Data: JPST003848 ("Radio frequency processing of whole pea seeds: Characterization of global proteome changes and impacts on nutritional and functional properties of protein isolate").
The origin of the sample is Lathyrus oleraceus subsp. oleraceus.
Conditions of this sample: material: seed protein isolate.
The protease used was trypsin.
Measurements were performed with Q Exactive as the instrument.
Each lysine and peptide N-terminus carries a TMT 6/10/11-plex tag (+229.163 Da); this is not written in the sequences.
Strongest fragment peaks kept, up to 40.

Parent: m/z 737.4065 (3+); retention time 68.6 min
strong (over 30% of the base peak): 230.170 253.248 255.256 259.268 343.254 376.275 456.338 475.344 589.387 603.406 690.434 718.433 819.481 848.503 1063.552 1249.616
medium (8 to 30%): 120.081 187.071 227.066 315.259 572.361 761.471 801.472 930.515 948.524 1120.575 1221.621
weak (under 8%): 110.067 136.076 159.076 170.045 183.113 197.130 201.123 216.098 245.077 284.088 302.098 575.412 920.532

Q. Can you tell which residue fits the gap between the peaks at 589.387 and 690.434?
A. Gap: 101.047 | Match: threonine (T) | Residue mass: 101.048

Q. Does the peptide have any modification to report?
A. No.

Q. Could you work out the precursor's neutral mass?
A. 2209.198 Da, found by subtracting 1.00728 from the m/z and multiplying the difference by 3.

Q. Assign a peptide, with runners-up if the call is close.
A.
#1 ILFDTEDGEISATNVK (99%)

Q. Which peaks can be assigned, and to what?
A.
| m/z | ion |
|---|---|
| 376.275 | y1 |
| 718.433 | b4 |
| 230.170 | intact tag |
| 456.338 | b2 |
| 343.254 | b1 |
| 1249.616 | b9 |
| 690.434 | y4 |
| 475.344 | y2 |
| 603.406 | b3 |
| 589.387 | y3 |
| 1063.552 | b7 |
| 848.503 | y6 |
| 819.481 | b5 |
| 1120.575 | b8 |
| 761.471 | y5 |
| 948.524 | b6 |
| 315.259 | a1 |
| 801.472 | b5-H2O |
| 120.081 | F immonium |
| 1221.621 | a9 |
| 930.515 | b6-H2O |
| 187.071 | internal-GE |
| 227.066 | internal-ED-H2O |
| 572.361 | y3-NH3 |
| 159.076 | internal-SA |
| 284.088 | internal-EDG-H2O |
| 302.098 | internal-EDG |
| 216.098 | internal-TN |
| 575.412 | a3 |
| 183.113 | internal-IS-H2O |
| 201.123 | internal-IS |
| 245.077 | internal-ED |
| 920.532 | a6 |

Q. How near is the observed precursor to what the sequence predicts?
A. Compared with the calculated m/z (737.4034), the error amounts to +4.2 ppm.

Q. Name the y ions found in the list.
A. y1, y2, y3, y4, y5 and y6.

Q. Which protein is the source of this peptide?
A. Cupin type-1 domain-containing protein (KIW84_024656, A0A9D5BCZ9, Pisum sativum), residues 54 to 69.